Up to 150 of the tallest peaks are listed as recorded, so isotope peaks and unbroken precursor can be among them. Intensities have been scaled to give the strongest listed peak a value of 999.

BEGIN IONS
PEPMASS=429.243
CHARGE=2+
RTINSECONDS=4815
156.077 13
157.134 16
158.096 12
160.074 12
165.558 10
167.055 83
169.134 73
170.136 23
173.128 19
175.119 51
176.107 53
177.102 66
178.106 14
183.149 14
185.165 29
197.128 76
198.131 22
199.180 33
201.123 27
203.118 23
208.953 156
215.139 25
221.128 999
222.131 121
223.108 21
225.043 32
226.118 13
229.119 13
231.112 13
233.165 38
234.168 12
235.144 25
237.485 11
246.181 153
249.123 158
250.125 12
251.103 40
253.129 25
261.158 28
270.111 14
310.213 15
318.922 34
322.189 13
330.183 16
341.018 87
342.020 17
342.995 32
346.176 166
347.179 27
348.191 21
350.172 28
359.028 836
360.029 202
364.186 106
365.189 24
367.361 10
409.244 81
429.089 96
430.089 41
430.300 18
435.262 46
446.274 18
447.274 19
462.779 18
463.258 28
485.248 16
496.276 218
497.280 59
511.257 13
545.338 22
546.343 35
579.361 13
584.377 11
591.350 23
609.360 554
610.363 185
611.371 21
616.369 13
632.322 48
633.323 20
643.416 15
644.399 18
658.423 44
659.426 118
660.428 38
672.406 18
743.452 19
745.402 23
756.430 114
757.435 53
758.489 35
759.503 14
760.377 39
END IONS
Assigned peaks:
y2 246.18
y3 409.24
y4 496.28
y5 609.36
y6 756.43
b2 249.12
y5-H2O 591.35
b2-H2O 231.11
a2 221.13
int(LS-CO) 173.13
int(LS) 201.12
int(SY-CO) 223.11
int(FL-CO) 233.17
int(SY) 251.10
int(FL) 261.16
int(FLS-H2O) 330.18
int(LSY-H2O) 346.18
int(FLS) 348.19
int(SYV) 350.17
int(LSY) 364.19
int(LSYV) 463.26
int(FLSY) 511.26
a2 M+1 222.13
int(FL-CO) M+1 234.17
b2 M+1 250.13
int(LSY-H2O) M+1 347.18
int(LSY) M+1 365.19
y4 M+1 497.28
y5 M+1 610.36
y5 M+2 611.37
y6 M+1 757.44
Leading candidate: TFLSYVK
Certainty: firm, 99%
PTMs: none | Chemical formula: C42H64N8O11 | Bond coverage: 5 of 6 | Taxon: Aquifex aeolicus | Observed mass: 856.471 Da

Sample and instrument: Sample from Aquifex aeolicus. Recorded for this sample: strain: VF5; material: cells; medium: SME mineral medium with thiosulfate under H2/CO2; time: late exponential phase; extract: total protein extract (5% SDS), S-Trap digestion. Digestion enzyme: trypsin. The mass spectrometer used was Q Exactive, with HCD as the fragmentation method.